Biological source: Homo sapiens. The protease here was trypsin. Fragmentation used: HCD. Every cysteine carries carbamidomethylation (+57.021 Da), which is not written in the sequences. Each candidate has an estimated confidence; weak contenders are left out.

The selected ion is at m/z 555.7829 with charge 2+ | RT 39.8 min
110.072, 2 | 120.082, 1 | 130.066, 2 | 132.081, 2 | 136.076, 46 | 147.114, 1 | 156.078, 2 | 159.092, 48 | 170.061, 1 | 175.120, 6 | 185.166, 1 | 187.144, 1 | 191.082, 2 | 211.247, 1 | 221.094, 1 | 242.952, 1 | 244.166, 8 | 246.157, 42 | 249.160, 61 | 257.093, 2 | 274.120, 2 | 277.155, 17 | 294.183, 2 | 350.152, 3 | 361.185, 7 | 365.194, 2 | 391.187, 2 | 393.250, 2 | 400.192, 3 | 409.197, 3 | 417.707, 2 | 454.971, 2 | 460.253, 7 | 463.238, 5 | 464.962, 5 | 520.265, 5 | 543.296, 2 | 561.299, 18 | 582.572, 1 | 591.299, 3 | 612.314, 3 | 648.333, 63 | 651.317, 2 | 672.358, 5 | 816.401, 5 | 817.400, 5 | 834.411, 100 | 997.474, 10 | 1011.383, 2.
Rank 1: LYWSTVDAR, probability 99%
Modifications: none
Molecular formula: C51H75N13O15
Calculated mass: 1109.5506 Da
Precursor mass error: +0.6 ppm
Intensity explained: 87%
From protein: Histone-lysine N-methyltransferase 2B (KMT2B, Q9UMN6)
Location: 1763-1771
What each peak is:
- 136.076: imm Y
- 159.092: imm W
- 175.120: y1
- 246.157: y2
- 249.160: a2
- 274.120: WS internal
- 277.155: b2
- 350.152: YW internal
- 361.185: y3
- 409.197: y7-NH3++
- 417.707: y7++
- 460.253: y4
- 463.238: b3
- 543.296: y5-H2O
- 561.299: y5
- 648.333: y6
- 651.317: b5
- 816.401: y7-H2O
- 834.411: y7
- 997.474: y8